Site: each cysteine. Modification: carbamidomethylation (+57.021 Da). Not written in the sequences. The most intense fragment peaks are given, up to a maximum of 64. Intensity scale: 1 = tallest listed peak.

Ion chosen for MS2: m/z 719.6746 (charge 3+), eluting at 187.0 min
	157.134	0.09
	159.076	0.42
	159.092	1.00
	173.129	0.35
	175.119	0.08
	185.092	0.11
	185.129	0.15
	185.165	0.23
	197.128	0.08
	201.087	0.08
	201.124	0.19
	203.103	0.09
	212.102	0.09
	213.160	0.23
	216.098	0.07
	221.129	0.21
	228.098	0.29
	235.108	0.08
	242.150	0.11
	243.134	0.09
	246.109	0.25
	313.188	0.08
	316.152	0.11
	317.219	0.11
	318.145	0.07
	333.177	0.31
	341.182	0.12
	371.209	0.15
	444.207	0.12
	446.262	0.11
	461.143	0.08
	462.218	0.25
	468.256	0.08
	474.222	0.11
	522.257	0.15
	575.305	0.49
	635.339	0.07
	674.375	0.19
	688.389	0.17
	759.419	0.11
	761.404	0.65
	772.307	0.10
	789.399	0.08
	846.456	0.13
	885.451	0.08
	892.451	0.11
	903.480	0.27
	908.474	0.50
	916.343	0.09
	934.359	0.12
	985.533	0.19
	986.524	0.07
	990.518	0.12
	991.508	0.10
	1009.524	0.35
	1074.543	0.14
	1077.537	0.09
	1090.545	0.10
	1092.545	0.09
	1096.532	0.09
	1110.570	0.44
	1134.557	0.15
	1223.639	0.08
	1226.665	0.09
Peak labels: 333.18 y(3) +GEK; 462.22 y(4) +E; 575.31 y(5) +L; 674.38 y(6) +V; 761.40 y(7) +S; 908.47 y(8) +F; 1009.52 y(9) +T; 1110.57 y(10) +T; 159.08 b(2) +SA; 246.11 b(3) +S; 474.22 b(5) +LD; 934.36 b(10); 316.15 y(3)-17; 444.21 y(4)-18; 991.51 y(9)-18; 228.10 b(3)-18; 341.18 b(4)-18; 916.34 b(10)-18; 157.13 AL-28 internal; 173.13 SL-28 internal; 185.09 TT-18 internal; 185.13 AL internal; 185.17 VL-28 internal; 201.12 SL internal; 203.10 TT internal; 213.16 VL internal; 235.11 FS internal; 243.13 LE internal
Call: SASLDN[Deamidated]GGCALTTFSVLEGEK
Estimated confidence: high
Close rivals: nothing close
Modifications: deamidation on N6 | Chemical formula: C90H145N23O36S | Precursor error: +3.5 ppm | Share of listed intensity explained: 57% | Taxon: Homo sapiens | Neutral mass: 2156.002 Da | Residues the ladder does not order: S1-A2, L4-D5, N6-A10, G19-K21

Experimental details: organism=Homo sapiens. Experimental condition: material: cell line; strain: CAOV3. Protease: trypsin. These are HCD spectra.